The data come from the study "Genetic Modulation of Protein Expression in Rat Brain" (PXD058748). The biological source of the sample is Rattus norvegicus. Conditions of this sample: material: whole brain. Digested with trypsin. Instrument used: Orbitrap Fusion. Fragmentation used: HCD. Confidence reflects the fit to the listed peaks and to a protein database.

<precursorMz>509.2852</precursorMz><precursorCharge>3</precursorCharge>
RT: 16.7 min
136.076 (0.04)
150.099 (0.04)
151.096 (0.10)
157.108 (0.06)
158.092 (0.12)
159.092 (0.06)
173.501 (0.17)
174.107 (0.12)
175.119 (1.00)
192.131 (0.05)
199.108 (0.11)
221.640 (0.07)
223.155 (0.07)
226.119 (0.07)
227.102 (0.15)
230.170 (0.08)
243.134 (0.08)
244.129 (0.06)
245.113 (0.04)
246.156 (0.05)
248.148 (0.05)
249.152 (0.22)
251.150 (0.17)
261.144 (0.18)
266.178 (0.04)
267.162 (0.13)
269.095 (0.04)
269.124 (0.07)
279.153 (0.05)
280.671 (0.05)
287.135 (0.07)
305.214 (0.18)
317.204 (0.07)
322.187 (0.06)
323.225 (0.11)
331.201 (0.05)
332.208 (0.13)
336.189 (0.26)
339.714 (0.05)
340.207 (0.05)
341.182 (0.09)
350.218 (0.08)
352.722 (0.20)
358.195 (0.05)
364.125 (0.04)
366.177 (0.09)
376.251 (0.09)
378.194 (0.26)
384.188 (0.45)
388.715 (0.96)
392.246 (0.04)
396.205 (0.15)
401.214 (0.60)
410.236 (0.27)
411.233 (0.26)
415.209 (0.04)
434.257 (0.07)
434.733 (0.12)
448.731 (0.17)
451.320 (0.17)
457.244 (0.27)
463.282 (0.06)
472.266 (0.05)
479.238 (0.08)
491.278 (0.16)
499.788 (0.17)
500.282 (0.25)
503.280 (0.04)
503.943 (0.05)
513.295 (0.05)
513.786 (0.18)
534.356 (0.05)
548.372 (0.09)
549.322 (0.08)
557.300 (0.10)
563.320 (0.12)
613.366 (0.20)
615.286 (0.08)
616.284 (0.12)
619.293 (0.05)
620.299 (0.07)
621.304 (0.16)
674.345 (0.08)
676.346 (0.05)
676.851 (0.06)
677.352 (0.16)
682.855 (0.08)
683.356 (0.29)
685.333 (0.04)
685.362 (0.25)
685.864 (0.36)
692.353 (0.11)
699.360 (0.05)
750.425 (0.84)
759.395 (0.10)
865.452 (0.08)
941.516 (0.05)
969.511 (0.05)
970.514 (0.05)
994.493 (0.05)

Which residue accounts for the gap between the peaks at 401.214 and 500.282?
The difference is 99.068, which corresponds to valine (V), residue mass 99.068.

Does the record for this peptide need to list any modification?
Yes, it is modified: a TMTpro tag on the N-terminus.

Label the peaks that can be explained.
y1 175.12
y3 401.21
y4 500.28
y5 613.37
y6 750.43
y7 865.45
y8 994.49
b1 376.25
b3^2 331.20
b4^2 388.72
b5^2 457.24
b6^2 513.79
b7^2 563.32
y1-H2O 157.11
y1-NH3 158.09
y2-NH3 287.14
y3-NH3 384.19
b4-NH3 759.40
b5-NH3^2 448.73
parent-H2O^3 503.28
PE-CO internal 199.11
HL-CO internal 223.16
PE internal 227.10
HL internal 251.15
HLV internal 350.22
DHL internal 366.18
cleaved tag 305.21

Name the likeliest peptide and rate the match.
[TMTpro]-AREDHLVPER
How sure: firm, 99%

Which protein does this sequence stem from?
Inter-alpha-trypsin inhibitor heavy chain H3 (Itih3, Q63416), residues 376 to 385.

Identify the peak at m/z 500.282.
At m/z 500.282 the ion is y4, which denotes the last 4 residues (VPER), charge 1+.

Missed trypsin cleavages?
1, located after R2.

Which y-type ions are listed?
y1, y3, y4, y5, y6, y7 and y8.